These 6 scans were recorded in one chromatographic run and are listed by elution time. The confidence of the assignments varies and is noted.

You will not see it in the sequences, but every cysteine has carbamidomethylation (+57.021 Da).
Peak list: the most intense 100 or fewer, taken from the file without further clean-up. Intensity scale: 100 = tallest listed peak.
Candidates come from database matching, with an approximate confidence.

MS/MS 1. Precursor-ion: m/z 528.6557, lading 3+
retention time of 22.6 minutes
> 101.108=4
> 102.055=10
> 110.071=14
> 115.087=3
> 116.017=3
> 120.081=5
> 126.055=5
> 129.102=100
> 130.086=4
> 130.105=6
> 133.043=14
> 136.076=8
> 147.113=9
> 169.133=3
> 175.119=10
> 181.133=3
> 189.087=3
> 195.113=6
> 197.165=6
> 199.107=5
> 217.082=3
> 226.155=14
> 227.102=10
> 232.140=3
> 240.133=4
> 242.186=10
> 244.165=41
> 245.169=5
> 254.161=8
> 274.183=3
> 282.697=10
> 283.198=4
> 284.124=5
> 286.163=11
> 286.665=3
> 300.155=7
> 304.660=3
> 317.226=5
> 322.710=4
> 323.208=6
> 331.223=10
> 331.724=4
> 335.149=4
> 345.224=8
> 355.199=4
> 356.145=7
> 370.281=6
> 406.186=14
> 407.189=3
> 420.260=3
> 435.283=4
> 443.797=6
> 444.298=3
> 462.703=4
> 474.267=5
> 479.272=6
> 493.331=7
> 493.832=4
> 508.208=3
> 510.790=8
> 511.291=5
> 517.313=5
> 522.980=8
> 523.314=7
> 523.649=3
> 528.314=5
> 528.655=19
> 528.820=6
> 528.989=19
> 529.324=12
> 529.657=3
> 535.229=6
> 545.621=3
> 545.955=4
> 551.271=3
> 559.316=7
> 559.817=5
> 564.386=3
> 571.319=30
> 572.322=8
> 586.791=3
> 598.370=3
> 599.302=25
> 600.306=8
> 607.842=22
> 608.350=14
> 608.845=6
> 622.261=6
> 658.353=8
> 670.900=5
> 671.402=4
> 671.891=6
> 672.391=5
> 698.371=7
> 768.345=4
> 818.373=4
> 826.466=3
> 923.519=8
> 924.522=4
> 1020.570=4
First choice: KLKPPPPKVPEEPK
Assignment confidence: confident
Mass error: +0.4 ppm
Backbone bonds with an ion: 10 of 13
Order not fixed by the main ion series: K1-L2, P10-E12
Fragment assignments: 101.11 -> a1; 102.06 -> imm. E; 129.10 -> y1-H2O; 130.09 -> y1-NH3; 130.11 -> y1-H2O iso1; 147.11 -> y1; 226.16 -> y2-H2O; 242.19 -> b2; 244.17 -> y2; 245.17 -> y2 iso1; 274.18 -> b5-NH3^2; 282.70 -> b5^2; 283.20 -> b5^2 iso1; 300.16 -> y5^2; 322.71 -> b6-NH3^2; 323.21 -> internal-KPP; 331.22 -> b6^2; 331.72 -> b6^2 iso1; 355.20 -> y3-H2O; 356.15 -> internal-PEE; 370.28 -> b3; 420.26 -> internal-KPPP; 435.28 -> b8-NH3^2; 443.80 -> b8^2; 444.30 -> b8^2 iso1; 493.33 -> b9^2; 493.83 -> b9^2 iso1; 510.79 -> y9^2; 511.29 -> y9^2 iso1; 517.31 -> internal-PPPPK; 522.98 -> precursor-NH3^3; 523.31 -> precursor-NH3^3 iso1; 523.65 -> precursor-NH3^3 iso2; 528.66 -> precursor^3; 528.99 -> precursor^3 iso1; 529.32 -> precursor^3 iso2; 529.66 -> precursor^3 iso3; 559.32 -> y10^2; 559.82 -> y10^2 iso1; 564.39 -> b5; 599.30 -> y5; 600.31 -> y5 iso1; 607.84 -> y11^2; 670.90 -> b12^2; 671.40 -> b12^2 iso1; 671.89 -> y12^2; 672.39 -> y12^2 iso1; 698.37 -> y6; 826.47 -> y7; 923.52 -> y8; 924.52 -> y8 iso1; 1020.57 -> y9

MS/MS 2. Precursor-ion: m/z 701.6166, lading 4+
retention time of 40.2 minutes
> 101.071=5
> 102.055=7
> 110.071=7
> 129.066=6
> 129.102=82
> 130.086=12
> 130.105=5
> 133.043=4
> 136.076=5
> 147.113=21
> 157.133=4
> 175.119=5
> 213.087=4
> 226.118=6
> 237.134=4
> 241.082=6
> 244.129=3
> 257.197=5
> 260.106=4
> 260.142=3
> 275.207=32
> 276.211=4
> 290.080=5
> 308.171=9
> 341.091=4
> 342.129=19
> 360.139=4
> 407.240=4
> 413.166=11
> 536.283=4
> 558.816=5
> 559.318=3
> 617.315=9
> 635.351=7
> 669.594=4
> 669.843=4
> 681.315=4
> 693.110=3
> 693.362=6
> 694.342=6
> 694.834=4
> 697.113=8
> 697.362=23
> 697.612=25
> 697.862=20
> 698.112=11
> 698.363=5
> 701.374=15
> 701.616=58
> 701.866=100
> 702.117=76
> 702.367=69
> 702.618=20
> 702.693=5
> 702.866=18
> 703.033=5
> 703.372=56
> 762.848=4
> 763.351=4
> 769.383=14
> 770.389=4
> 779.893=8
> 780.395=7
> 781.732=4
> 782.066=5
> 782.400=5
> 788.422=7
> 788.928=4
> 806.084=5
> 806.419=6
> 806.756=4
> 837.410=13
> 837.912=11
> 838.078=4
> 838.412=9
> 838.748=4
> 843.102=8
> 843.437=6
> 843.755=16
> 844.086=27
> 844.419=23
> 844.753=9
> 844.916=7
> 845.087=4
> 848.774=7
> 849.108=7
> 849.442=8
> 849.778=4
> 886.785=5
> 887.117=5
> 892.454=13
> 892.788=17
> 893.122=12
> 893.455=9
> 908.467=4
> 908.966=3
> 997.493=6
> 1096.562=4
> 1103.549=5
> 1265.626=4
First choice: KMQMLKLDKENALDRAEQAEADKK
Assignment confidence: tentative
Could also be: KMQMLKLDKENAIDRAEQAEADKK, tentative
Fragment assignments for the leading candidate: 101.07 -> imm. Q; 102.06 -> imm. E; 129.10 -> y1-H2O; 130.09 -> y1-NH3; 130.11 -> y1-H2O iso1; 147.11 -> y1; 257.20 -> y2-H2O; 260.14 -> b2; 275.21 -> y2; 276.21 -> y2 iso1; 558.82 -> b9^2; 559.32 -> b9^2 iso1; 669.59 -> y23^4; 669.84 -> y23^4 iso1; 697.11 -> precursor-H2O^4; 697.36 -> precursor-NH3^4; 697.61 -> precursor-NH3^4 iso1; 697.86 -> precursor-NH3^4 iso2; 698.11 -> precursor-NH3^4 iso3; 701.62 -> precursor^4; 701.87 -> precursor^4 iso1; 702.12 -> precursor^4 iso2; 702.37 -> precursor^4 iso3; 779.89 -> y14^2; 780.40 -> y14^2 iso1; 781.73 -> b20^3; 782.07 -> b20^3 iso1; 782.40 -> b20^3 iso2; 806.08 -> y21^3; 806.42 -> y21^3 iso1; 806.76 -> y21^3 iso2; 843.76 -> b22^3; 844.09 -> b22^3 iso1; 844.42 -> b22^3 iso2; 844.75 -> b22^3 iso3; 848.77 -> y22^3; 849.11 -> y22^3 iso1; 849.44 -> y22^3 iso2; 849.78 -> y22^3 iso3; 892.45 -> y23^3; 892.79 -> y23^3 iso1; 893.12 -> y23^3 iso2; 893.46 -> y23^3 iso3; 908.47 -> y16^2; 908.97 -> y16^2 iso1

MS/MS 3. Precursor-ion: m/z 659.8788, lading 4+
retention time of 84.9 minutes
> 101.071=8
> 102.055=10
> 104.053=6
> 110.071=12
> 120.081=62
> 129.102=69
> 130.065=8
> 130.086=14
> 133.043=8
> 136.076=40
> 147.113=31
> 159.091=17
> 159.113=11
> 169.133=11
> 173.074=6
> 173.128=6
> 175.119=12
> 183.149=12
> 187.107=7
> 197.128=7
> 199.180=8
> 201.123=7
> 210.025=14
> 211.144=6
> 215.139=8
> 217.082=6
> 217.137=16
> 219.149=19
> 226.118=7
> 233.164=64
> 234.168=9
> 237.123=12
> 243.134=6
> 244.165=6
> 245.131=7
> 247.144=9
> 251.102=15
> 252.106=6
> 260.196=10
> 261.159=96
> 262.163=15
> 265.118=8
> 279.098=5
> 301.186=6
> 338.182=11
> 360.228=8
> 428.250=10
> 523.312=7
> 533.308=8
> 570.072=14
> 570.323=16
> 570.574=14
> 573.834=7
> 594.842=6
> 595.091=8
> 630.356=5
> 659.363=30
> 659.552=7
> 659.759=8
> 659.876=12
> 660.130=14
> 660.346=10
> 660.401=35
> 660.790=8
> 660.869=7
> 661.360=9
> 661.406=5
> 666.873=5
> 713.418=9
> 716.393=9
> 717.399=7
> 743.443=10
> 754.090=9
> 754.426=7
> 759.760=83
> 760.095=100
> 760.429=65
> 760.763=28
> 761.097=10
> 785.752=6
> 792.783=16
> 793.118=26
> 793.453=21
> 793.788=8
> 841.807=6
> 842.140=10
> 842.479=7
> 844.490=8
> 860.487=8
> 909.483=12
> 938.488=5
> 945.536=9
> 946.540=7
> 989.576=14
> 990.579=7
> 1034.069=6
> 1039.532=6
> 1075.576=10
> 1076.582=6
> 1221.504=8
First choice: IFVPIKGRPAPEVTWTKDNINLK
Assignment confidence: confident
Mass error: +0.4 ppm
Backbone bonds with an ion: 11 of 22
Order not fixed by the main ion series: P4-I5, K6-W15, I20-N21
Fragment assignments: 102.06 -> imm. E; 120.08 -> imm. F; 129.10 -> y1-H2O; 130.09 -> y1-NH3; 147.11 -> y1; 159.09 -> imm. W; 169.13 -> internal-VP-CO; 173.13 -> internal-VT-CO; 183.15 -> internal-PI-CO; 197.13 -> internal-VP; 201.12 -> internal-VT; 211.14 -> internal-PI; 219.15 -> internal-FV-CO; 233.16 -> a2; 234.17 -> a2 iso1; 244.17 -> y4^2; 247.14 -> internal-FV; 260.20 -> y2; 261.16 -> b2; 262.16 -> b2 iso1; 301.19 -> y5^2; 360.23 -> b3; 570.07 -> y20^4; 570.32 -> y20^4 iso1; 570.57 -> y20^4 iso2; 594.84 -> y21^4; 595.09 -> y21^4 iso1; 659.88 -> precursor^4; 660.13 -> precursor^4 iso1; 716.39 -> y6; 717.40 -> y6 iso1; 759.76 -> y20^3; 760.10 -> y20^3 iso1; 760.43 -> y20^3 iso2; 760.76 -> y20^3 iso3; 792.78 -> y21^3; 793.12 -> y21^3 iso1; 793.45 -> y21^3 iso2; 793.79 -> y21^3 iso3; 841.81 -> y22^3; 842.14 -> y22^3 iso1; 842.48 -> y22^3 iso2; 844.49 -> y7; 945.54 -> y8; 946.54 -> y8 iso1; 1034.07 -> y18^2

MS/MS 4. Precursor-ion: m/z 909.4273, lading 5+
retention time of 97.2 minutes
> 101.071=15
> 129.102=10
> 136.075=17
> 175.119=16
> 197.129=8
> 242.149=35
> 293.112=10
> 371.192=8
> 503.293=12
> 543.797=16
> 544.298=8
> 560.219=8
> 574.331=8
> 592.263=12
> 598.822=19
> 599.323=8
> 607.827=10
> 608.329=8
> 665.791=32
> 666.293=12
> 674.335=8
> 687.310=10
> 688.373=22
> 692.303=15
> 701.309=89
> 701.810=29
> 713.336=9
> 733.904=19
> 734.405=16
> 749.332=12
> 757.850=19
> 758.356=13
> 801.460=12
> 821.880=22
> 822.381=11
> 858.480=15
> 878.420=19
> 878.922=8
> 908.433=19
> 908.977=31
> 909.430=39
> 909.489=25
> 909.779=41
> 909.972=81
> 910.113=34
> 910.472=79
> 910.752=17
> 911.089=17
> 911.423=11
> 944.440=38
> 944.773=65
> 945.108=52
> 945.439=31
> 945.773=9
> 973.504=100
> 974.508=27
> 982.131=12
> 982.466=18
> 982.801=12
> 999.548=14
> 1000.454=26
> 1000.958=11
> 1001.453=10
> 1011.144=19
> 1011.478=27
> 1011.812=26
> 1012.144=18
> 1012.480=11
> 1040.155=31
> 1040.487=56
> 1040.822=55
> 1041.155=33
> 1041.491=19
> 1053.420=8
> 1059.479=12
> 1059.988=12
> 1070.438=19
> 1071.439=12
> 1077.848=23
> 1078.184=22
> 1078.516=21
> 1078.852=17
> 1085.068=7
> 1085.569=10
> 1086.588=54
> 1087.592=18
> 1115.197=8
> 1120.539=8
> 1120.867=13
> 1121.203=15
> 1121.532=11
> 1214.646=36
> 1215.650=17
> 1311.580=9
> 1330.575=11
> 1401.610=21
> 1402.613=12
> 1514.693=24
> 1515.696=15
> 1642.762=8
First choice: TNGDNYLYEIQLSSITSSRN[+0.9840]PACSGANICQVKPNDQHFSR
Assignment confidence: leaning
Could also be: TNGDNYLYEIQLSSITSSRNPACSGANICQVKPNDQHFSR isolated at M+1, doubtful
Fragment assignments for the leading candidate: 101.07 -> imm. Q; 136.08 -> imm. Y; 175.12 -> y1; 674.34 -> y5; 909.43 -> precursor^5; 1000.45 -> y8; 1001.45 -> y8 iso1; 1053.42 -> b9-NH3; 1059.48 -> y18^2; 1059.99 -> y18^2 iso1; 1070.44 -> b9; 1071.44 -> b9 iso1; 1311.58 -> b11; 1514.69 -> b28^2

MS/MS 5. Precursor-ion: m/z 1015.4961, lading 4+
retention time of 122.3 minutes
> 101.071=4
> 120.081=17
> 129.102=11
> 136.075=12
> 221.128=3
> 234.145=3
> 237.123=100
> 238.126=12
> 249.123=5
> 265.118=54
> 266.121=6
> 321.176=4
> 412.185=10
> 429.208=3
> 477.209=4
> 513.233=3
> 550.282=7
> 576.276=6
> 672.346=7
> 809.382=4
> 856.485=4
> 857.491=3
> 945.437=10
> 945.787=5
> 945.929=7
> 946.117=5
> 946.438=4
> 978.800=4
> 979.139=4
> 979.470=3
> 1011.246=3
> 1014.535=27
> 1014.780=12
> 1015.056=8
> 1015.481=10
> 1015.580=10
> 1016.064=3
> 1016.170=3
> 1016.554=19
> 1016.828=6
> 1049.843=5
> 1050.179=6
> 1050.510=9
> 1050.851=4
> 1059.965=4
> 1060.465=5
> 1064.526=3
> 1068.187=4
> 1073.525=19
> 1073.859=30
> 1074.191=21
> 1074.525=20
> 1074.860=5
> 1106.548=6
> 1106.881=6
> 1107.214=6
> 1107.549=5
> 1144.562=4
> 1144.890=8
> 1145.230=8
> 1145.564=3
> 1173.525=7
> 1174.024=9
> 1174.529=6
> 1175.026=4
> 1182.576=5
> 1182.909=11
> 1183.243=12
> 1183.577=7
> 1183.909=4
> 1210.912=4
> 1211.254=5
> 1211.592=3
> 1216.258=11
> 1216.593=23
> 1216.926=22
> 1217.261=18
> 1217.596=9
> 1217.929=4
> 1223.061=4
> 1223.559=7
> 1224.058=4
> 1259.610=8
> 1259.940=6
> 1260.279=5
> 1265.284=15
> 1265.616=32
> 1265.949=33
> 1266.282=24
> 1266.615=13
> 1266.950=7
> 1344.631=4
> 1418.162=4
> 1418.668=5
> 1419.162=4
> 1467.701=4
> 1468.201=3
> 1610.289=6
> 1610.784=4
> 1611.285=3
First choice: TYFTNNVATLVFNKVNINDSGEYTCKAENSIGTASSK isolated at M+1
Assignment confidence: fairly confident
Backbone bonds with an ion: 15 of 36
Order not fixed by the main ion series: T1-Y2, T9-K14, N16-I17, N18-D19, S20-K26, A27-I31, G32-A34, S36-K37
Fragment assignments: 120.08 -> imm. F; 129.10 -> y1-H2O; 136.08 -> imm. Y; 221.13 -> internal-FT-CO; 234.15 -> y2; 237.12 -> a2; 238.13 -> a2 iso1; 249.12 -> internal-FT; 265.12 -> b2; 266.12 -> b2 iso1; 321.18 -> y3; 412.19 -> b3; 429.21 -> internal-TNNV; 477.21 -> internal-FTNN; 513.23 -> b4; 550.28 -> y6; 945.44 -> y18^2; 1049.84 -> y29^3; 1050.18 -> y29^3 iso1; 1050.51 -> y29^3 iso2; 1050.85 -> y29^3 iso3; 1059.97 -> y20^2; 1060.47 -> y20^2 iso1; 1064.53 -> y11; 1073.53 -> y30^3; 1073.86 -> y30^3 iso1; 1074.19 -> y30^3 iso2; 1074.53 -> y30^3 iso3; 1106.55 -> y31^3; 1106.88 -> y31^3 iso1; 1107.21 -> y31^3 iso2; 1107.55 -> y31^3 iso3; 1144.56 -> y32^3; 1144.89 -> y32^3 iso1; 1145.23 -> y32^3 iso2; 1145.56 -> y32^3 iso3; 1173.53 -> y22^2; 1174.02 -> y22^2 iso1; 1174.53 -> y22^2 iso2; 1175.03 -> y22^2 iso3; 1182.58 -> y33^3; 1182.91 -> y33^3 iso1; 1183.24 -> y33^3 iso2; 1183.58 -> y33^3 iso3; 1216.26 -> y34^3; 1216.59 -> y34^3 iso1; 1216.93 -> y34^3 iso2; 1217.26 -> y34^3 iso3; 1223.06 -> y23^2; 1223.56 -> y23^2 iso1; 1224.06 -> y23^2 iso2; 1265.28 -> y35^3; 1265.62 -> y35^3 iso1; 1265.95 -> y35^3 iso2; 1266.28 -> y35^3 iso3

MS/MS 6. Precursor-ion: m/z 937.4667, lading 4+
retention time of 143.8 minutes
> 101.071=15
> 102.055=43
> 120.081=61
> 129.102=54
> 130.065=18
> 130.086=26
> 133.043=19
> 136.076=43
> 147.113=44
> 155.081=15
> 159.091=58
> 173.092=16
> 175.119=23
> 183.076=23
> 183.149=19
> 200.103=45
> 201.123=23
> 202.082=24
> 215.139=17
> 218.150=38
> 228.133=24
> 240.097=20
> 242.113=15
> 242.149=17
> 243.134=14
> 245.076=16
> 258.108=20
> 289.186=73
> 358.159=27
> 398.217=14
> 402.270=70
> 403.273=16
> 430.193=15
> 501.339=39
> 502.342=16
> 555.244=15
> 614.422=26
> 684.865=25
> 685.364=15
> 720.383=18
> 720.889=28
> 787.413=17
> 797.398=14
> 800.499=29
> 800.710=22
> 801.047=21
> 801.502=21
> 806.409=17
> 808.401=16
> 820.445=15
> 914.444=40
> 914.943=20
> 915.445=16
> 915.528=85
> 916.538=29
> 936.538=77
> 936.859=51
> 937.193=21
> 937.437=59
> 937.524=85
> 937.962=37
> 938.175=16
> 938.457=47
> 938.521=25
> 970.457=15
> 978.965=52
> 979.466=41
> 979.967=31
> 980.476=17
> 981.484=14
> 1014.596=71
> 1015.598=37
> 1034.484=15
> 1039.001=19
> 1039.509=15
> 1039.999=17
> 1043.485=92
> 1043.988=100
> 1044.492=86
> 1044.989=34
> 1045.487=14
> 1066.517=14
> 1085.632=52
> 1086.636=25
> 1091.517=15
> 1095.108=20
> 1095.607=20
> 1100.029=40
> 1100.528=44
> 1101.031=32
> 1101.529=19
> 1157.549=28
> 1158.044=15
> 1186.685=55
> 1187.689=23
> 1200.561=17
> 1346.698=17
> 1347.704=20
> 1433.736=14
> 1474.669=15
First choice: AQTEVGKHYLQLAGDTDEELNSCTAVDWLVLAAK isolated at M+1
Assignment confidence: fairly confident
Backbone bonds with an ion: 22 of 33
Order not fixed by the main ion series: A1-Q2, T3-E4, V5-L12, G14-D15, T16-D17
Fragment assignments: 101.07 -> imm. Q; 102.06 -> imm. E; 129.10 -> y1-H2O; 130.09 -> y1-NH3; 133.04 -> imm. C(cam); 136.08 -> imm. Y; 147.11 -> y1; 155.08 -> internal-TA-H2O; 159.09 -> imm. W; 173.09 -> internal-TA; 183.08 -> b2-NH3; 200.10 -> b2; 201.12 -> y2-NH3; 202.08 -> internal-NS; 215.14 -> internal-EL-CO; 218.15 -> y2; 228.13 -> internal-LN; 242.15 -> internal-LQ; 243.13 -> internal-EL; 245.08 -> internal-DE; 289.19 -> y3; 402.27 -> y4; 403.27 -> y4 iso1; 430.19 -> b4; 501.34 -> y5; 502.34 -> y5 iso1; 614.42 -> y6; 684.87 -> b12^2; 685.36 -> b12^2 iso1; 720.38 -> b13^2; 720.89 -> b13^2 iso1; 797.40 -> b15-H2O^2; 800.50 -> y7; 800.71 -> b22^3; 801.05 -> b22^3 iso1; 801.50 -> y7 iso1; 806.41 -> b15^2; 914.44 -> b17^2; 914.94 -> b17^2 iso1; 915.45 -> b17^2 iso2; 915.53 -> y8; 916.54 -> y8 iso1; 970.46 -> b18-NH3^2; 978.97 -> b18^2; 979.47 -> b18^2 iso1; 979.97 -> b18^2 iso2; 980.48 -> b18^2 iso3; 1014.60 -> y9; 1015.60 -> y9 iso1; 1034.48 -> b19-H2O^2; 1043.49 -> b19^2; 1043.99 -> b19^2 iso1; 1044.49 -> b19^2 iso2; 1044.99 -> b19^2 iso3; 1085.63 -> y10; 1086.64 -> y10 iso1; 1091.52 -> b20-NH3^2; 1100.03 -> b20^2; 1100.53 -> b20^2 iso1; 1101.03 -> b20^2 iso2; 1101.53 -> b20^2 iso3; 1186.69 -> y11; 1187.69 -> y11 iso1; 1200.56 -> b22^2; 1346.70 -> y12; 1347.70 -> y12 iso1; 1433.74 -> y13

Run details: The sample under study is from Homo sapiens. Digestion protease: trypsin. Peptide fragmentation: HCD.